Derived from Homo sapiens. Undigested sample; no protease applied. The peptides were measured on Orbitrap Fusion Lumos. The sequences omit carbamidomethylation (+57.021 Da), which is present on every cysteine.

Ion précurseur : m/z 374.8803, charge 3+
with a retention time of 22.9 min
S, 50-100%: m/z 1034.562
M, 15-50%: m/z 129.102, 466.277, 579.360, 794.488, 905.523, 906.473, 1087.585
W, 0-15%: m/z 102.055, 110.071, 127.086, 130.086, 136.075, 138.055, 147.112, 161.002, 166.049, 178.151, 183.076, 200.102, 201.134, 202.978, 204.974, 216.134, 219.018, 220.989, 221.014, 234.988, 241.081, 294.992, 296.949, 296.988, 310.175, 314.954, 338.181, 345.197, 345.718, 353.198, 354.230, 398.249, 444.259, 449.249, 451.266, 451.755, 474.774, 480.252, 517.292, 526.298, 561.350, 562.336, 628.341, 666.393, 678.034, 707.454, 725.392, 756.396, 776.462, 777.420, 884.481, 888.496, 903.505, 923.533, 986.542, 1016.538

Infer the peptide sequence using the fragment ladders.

Given a precursor m/z of 374.8803 and a charge of 3+, the neutral mass equals 1121.619 Da.

y series | from C-terminus | start H2O + H+ (19.018):
y1 147.112: +128.094 = K
y2 310.175: +163.063 = Y
y3 466.277: +156.102 = R
y4 579.360: +113.083 = L/I
y5 707.454: +128.094 = K
y6 794.488: +87.034 = S
y7 923.533: +129.045 = E
Gap from the last y ion to MH+: 199.09 = a gap (could be A + Q, in either order)

That gives [199.09]ESKLRYK; these steps do not settle the rest. Mass does not tell L from I, so L stands for either.

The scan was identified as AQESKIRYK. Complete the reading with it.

Gap 199.09 -> AQ (199.096)
Calculated mass 1121.619 Da; observed 1121.619 Da.

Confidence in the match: confident
Explained peaks: imm. E = 102.055, y(1)-H2O = 129.102, y(1)-NH3 = 130.086, imm. Y = 136.075, y(1) = 147.112, b(2)-NH3 = 183.076, b(2) = 200.102, internal-SK = 216.134, y(2) = 310.175, y(5)-NH3++ = 345.718, y(5)++ = 354.230, y(3)-NH3 = 449.249, y(3) = 466.277, b(8)-NH3++ = 480.252, y(8)-H2O++ = 517.292, y(8)++ = 526.298, y(4)-H2O = 561.350, y(4)-NH3 = 562.336, y(4) = 579.360, y(5) = 707.454, y(6) = 794.488, y(7)-H2O = 905.523, y(7) = 923.533, y(8)-NH3 = 1034.562